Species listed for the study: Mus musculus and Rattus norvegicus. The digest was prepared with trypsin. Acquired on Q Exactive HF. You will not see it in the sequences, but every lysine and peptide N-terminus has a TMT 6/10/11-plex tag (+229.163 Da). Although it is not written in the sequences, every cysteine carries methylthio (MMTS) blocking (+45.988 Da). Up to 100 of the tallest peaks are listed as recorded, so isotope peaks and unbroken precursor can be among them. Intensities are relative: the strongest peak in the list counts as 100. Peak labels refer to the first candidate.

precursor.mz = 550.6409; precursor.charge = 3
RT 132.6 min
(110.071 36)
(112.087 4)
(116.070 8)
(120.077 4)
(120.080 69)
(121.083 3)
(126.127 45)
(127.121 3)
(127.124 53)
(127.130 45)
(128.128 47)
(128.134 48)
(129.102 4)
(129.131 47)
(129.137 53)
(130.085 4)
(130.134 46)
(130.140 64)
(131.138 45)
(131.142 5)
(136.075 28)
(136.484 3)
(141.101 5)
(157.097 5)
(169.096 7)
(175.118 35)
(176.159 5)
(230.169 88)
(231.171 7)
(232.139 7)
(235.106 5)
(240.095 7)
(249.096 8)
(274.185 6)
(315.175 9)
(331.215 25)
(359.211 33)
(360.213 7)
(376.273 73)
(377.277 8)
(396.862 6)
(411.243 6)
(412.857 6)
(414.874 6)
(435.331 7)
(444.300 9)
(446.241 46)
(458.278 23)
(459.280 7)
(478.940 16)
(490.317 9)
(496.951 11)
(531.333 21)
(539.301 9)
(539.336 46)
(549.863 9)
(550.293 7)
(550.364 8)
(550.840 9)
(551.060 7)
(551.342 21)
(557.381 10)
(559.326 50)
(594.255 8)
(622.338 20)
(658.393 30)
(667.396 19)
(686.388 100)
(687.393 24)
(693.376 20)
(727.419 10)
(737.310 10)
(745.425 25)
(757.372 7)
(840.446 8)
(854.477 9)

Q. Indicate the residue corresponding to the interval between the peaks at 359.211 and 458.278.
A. Between the peaks lies a gap of 99.067, matching valine (V), for which the residue mass is 99.068.

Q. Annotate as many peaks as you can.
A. 376.273 y_1; 539.336 y_2; 667.396 y_3; 359.211 b_1; 458.278 b_2; 686.388 b_4; 854.477 b_6; 331.215 a_1; 658.393 a_4; 136.075 immonium Y; 230.169 cleaved tag; 126.127 reporter; 127.121 reporter; 127.124 reporter; 127.130 reporter; 128.128 reporter; 128.134 reporter; 129.131 reporter; 129.137 reporter; 130.134 reporter; 130.140 reporter; 131.138 reporter; 131.142 reporter; 231.171 cleaved tag iso1; 360.213 b_1 iso1; 377.277 y_1 iso1; 459.280 b_2 iso1; 687.393 b_4 iso1

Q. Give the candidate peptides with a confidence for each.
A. EVLDPAEQYK
Confidence: almost certain